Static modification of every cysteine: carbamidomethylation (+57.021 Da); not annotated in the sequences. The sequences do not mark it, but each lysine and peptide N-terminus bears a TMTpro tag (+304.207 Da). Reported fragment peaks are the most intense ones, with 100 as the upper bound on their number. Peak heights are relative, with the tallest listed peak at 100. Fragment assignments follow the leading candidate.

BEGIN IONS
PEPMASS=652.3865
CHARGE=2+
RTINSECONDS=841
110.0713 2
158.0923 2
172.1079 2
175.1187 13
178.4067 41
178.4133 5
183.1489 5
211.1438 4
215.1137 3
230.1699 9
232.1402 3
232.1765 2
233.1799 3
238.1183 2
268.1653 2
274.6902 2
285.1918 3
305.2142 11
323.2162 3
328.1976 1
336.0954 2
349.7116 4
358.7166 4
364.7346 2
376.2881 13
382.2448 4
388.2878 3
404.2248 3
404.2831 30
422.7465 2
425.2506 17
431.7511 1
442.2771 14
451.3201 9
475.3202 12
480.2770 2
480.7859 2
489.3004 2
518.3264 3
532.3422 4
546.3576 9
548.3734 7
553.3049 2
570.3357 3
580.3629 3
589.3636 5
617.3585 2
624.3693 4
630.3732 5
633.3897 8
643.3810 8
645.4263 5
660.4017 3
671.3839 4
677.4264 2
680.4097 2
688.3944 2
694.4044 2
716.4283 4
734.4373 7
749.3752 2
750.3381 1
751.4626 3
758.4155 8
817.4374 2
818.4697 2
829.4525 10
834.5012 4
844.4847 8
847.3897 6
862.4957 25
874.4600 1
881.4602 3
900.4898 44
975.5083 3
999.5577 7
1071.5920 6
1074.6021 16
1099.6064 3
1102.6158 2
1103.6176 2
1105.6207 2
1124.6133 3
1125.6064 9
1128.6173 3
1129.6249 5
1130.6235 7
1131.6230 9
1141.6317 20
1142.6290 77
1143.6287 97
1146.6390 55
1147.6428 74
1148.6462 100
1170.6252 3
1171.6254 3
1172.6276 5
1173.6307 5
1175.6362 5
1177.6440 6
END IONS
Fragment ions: 175.1187: y1 | 232.1402: y2 | 442.2771: y4 | 570.3357: y5 | 671.3839: y6 | 758.4155: y7 | 829.4525: y8 | 900.4898: y9 | 404.2831: b1 | 475.3202: b2 | 546.3576: b3 | 633.3897: b4 | 734.4373: b5 | 862.4957: b6 | 158.0923: y1-NH3 | 215.1137: y2-NH3 | 328.1976: y3-NH3 | 425.2506: y4-NH3 | 553.3049: y5-NH3 | 716.4283: b5-H2O | 844.4847: b6-H2O | 376.2881: a1 | 834.5012: a6 | 643.3810: prec-H2O++ | 268.1653: int. PLG | 305.2142: tag ion
Peptide call: VAASTQPLGR (0.99)
Mods: only the fixed ones; Calculated mass: 1302.7580 Da; Precursor error: +0.3 ppm; Matched intensity: 27%; Bonds covered: 8 of 9; Organism: Homo sapiens; Precursor neutral mass: 1302.758 Da; Residues whose order the peaks leave open: P7-L8

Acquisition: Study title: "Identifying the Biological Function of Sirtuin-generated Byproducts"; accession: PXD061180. This one is from Homo sapiens. Sample conditions: strain: HCT116; material: cell lysate; extract: soluble fraction after 48-58 °C heat gradient; multiplexed treatments: water control, O-acetyl-ADP-ribose, ADP-ribose, nicotinamide, NAD, AMP (1 mM each). Enzymatic digestion was performed using trypsin. Acquisition: HCD on Orbitrap Fusion Lumos.